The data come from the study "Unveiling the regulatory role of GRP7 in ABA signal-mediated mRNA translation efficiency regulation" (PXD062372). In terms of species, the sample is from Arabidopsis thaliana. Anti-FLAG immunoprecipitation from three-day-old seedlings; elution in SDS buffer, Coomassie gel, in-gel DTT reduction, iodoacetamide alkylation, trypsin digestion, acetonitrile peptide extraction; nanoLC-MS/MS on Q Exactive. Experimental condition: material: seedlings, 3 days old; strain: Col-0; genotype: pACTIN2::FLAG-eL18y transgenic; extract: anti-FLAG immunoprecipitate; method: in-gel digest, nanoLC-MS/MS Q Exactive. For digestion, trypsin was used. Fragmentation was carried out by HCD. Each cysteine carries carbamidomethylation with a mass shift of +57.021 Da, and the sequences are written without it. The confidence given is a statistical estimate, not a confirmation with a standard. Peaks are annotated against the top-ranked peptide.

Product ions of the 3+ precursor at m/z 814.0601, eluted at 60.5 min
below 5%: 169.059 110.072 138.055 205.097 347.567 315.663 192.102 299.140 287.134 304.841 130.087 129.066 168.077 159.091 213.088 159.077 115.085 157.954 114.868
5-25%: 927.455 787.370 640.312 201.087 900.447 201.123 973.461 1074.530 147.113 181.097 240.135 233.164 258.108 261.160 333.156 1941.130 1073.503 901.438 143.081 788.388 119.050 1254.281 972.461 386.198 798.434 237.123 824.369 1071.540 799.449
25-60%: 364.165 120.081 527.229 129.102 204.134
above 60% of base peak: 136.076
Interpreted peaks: 147.113 [y1] | 204.134 [y2] | 364.165 [y3] | 527.229 [y4] | 640.312 [y5] | 972.461 [y8] | 1073.503 [y9] | 386.198 [b3] | 129.102 [y1-18] | 130.087 [y1-17] | 240.135 [b2-17] | 120.081 [b2-18(2+)] | 115.085 [internal AA-28] | 143.081 [internal AA] | 159.077 [internal TG] | 201.087 [internal AE] | 233.164 [internal LF-28] | 258.108 [internal AEG] | 261.160 [internal LF] | 287.134 [internal TGQ] | 333.156 [internal GQF] | 136.076 [Y immonium]
Match: QKELFVAAEGMYTGQFLYCGK
Conf.: 90%
Elemental formula: C111H166N26O32S2 | Error: -0.7 ppm | Intensity explained: 68% | Backbone bonds with an ion: 8 of 20 | Measured neutral mass: 2439.158 Da